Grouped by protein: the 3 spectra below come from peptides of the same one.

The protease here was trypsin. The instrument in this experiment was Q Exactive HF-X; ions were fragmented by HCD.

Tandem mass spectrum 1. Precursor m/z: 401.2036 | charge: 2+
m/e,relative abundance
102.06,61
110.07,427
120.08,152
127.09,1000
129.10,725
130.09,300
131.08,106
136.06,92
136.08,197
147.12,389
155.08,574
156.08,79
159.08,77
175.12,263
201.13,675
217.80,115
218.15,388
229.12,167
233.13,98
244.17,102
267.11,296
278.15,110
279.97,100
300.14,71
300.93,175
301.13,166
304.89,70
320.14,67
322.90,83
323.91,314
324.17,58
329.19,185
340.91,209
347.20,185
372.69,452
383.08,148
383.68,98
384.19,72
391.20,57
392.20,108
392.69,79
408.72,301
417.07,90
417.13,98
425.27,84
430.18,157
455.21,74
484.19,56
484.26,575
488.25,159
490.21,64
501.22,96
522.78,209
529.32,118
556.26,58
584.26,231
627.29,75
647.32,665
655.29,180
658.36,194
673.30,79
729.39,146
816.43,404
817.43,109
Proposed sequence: GPYHEAK (0.99)
Fragment matches:
- 102.06: immonium E
- 110.07: immonium H
- 127.09: a2
- 129.10: y1-H2O
- 130.09: y1-NH3
- 136.08: immonium Y
- 147.12: y1
- 155.08: b2
- 201.13: y2-NH3
- 218.15: y2
- 267.11: int(HE)
- 300.14: b3-H2O
- 301.13: int(YH)
- 324.17: y5++
- 329.19: y3-H2O
- 347.20: y3
- 372.69: y6++
- 392.20: precursor-H2O++
- 392.69: precursor-NH3++
- 430.18: int(YHE)
- 455.21: b4
- 484.26: y4
- 501.22: int(YHEA)
- 584.26: b5
- 627.29: a6
- 647.32: y5
- 655.29: b6

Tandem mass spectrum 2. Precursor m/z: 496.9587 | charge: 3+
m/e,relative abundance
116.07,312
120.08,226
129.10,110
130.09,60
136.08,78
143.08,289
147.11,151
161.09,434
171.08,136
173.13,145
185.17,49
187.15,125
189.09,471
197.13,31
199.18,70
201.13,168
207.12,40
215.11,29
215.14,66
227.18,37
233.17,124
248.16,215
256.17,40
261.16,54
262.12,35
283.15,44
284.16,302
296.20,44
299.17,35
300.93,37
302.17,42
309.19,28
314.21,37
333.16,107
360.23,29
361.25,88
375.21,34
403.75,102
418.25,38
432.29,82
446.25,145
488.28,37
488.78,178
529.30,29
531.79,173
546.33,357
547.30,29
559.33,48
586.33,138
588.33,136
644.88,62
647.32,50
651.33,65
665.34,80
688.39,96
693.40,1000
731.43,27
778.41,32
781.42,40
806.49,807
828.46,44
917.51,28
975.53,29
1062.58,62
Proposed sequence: LSILSFNKPEGGVK (0.99)
Fragment matches:
- 120.08: immonium F
- 129.10: y1-H2O
- 130.09: y1-NH3
- 147.11: y1
- 173.13: a2
- 201.13: b2
- 296.20: b3-H2O
- 314.21: b3
- 360.23: y4
- 488.28: y9++
- 531.79: y10++
- 586.33: y6
- 588.33: y11++
- 644.88: y12++
- 688.39: y13++
- 975.53: y9
- 1062.58: y10

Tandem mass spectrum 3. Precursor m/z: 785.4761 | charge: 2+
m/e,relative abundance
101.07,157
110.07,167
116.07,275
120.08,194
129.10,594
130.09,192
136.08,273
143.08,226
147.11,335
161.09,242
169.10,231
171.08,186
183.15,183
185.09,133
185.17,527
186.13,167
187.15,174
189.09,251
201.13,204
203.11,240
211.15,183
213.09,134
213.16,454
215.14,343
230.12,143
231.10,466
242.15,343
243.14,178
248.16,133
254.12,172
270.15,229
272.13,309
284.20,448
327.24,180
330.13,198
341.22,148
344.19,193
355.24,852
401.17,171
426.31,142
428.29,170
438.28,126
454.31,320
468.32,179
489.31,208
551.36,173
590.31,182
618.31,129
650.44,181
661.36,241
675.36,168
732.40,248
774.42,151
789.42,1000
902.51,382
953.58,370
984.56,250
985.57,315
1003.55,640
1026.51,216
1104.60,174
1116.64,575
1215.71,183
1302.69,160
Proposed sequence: LVAAVLTIGAGDLQTK (0.99)
Fragment matches:
- 101.07: immonium Q
- 129.10: y1-H2O
- 130.09: y1-NH3
- 147.11: y1
- 185.17: a2
- 213.16: b2
- 242.15: int(VAA)
- 248.16: y2
- 284.20: b3
- 327.24: a4
- 341.22: int(VAAV)
- 355.24: b4
- 426.31: a5
- 454.31: b5
- 489.31: y4
- 650.44: b7-H2O
- 661.36: y6
- 732.40: y7
- 789.42: y8
- 902.51: y9
- 1003.55: y10
- 1116.64: y11
- 1215.71: y12

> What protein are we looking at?
Cytochrome ubiquinol oxidase subunit I (RAK27_00755, A0AAW9JXV2, Carnobacterium maltaromaticum).

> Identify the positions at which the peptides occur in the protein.
LVAAVLTIGAGDLQTK (227-242), LSILSFNKPEGGVK (291-304), GPYHEAK (445-451).

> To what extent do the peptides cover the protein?
Sequence coverage is 8% (37 of 470 residues).